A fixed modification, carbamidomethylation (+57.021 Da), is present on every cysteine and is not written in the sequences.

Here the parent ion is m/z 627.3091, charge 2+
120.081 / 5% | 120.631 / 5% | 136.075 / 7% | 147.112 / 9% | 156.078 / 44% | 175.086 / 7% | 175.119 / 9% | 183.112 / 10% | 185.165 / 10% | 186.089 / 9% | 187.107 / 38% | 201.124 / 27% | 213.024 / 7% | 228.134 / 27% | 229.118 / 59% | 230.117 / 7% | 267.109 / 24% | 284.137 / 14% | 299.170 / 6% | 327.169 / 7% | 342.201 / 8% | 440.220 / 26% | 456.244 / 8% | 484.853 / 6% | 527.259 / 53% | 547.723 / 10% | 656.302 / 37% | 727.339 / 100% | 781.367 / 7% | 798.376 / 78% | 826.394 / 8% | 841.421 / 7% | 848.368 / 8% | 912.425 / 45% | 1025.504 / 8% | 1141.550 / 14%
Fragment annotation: 156.078 [y1] | 284.137 [y2] | 440.220 [y4] | 527.259 [y5] | 656.302 [y6] | 727.339 [y7] | 798.376 [y8] | 912.425 [y9] | 1025.504 [y10] | 229.118 [b2] | 342.201 [b3] | 456.244 [b4] | 267.109 [y2-NH3] | 201.124 [a2] | 186.089 [NA internal] | 228.134 [LN internal] | 299.170 [LNA internal]
Top candidate: LDLNAAESGVQH
Certainty: 0.99
Mods: none; Precursor error: -0.9 ppm; Share of listed intensity explained: 76%; Cleavages seen: 9 of 11; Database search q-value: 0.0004; Precursor neutral mass: 1252.604 Da

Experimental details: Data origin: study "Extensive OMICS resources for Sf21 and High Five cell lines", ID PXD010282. Organisms in this study: Spodoptera frugiperda and Trichoplusia ni. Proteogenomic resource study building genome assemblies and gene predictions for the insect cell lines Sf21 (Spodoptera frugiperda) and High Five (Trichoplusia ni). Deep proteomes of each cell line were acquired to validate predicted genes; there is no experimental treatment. Conditions of this sample: strain: High Five; material: cells; extract: tryptic peptides, high pH reversed-phase prefractionated; method: MaxQuant Andromeda peak list, HCD FTMS. The proteins had been digested by trypsin. Fragment peaks have been charge-reduced to 1+ wherever their charge could be determined.